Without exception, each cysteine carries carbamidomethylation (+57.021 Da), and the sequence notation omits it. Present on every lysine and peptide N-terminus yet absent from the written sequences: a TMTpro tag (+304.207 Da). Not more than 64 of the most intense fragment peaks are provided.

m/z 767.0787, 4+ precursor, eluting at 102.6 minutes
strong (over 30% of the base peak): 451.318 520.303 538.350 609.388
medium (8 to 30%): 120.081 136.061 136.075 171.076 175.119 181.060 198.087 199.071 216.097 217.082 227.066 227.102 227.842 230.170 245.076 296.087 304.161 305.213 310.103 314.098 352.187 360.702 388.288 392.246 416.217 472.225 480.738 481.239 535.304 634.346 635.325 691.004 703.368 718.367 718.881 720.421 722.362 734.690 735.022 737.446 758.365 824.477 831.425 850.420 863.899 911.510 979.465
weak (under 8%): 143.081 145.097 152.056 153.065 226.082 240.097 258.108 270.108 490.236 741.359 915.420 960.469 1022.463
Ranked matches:
1) SQNS(ph)QESTADESEDDM(ox)SSQASK [99%]
Modified residues: phosphorylation on S4 and oxidation on M16 | Monoisotopic mass: 3064.2949 Da | Precursor error: -3.0 ppm | Intensity explained: 40% | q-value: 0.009 | From protein: Fanconi anemia group D2 protein (FANCD2, Q9BXW9) | Residues: 1401-1422 | Protein's organism: Homo sapiens
Matched peaks:
tag ion 305.213
b1 392.246
y1 451.318
b2 520.303
y2 538.350
y3 609.388
b3 634.346
b4-98 703.368
y4-17 720.421
y4 737.446
y5 824.477
b5-98 831.425
y6 911.510
b6-98 960.469

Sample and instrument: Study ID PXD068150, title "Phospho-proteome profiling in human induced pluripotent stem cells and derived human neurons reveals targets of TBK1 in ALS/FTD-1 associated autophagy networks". This one is from Homo sapiens. The protease here was trypsin. Ions fragmented via HCD.